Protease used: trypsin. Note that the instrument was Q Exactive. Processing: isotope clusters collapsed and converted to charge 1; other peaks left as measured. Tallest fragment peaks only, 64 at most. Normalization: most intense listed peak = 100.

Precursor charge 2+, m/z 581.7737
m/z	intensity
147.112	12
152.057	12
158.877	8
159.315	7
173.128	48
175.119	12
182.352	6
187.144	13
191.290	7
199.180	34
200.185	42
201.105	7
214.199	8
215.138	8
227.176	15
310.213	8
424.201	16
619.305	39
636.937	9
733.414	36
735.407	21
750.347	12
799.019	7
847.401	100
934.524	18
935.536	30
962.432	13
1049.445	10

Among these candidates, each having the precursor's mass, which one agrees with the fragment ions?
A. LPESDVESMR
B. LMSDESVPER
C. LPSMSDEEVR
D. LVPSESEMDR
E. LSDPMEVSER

It is E, LSDPMEVSER.

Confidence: 0.99
Annotation: 173.128 (a2); 175.119 (y1); 424.201 (y7^2+); 619.305 (y5); 750.347 (y6); 847.401 (y7); 962.432 (y8); 1049.445 (y9)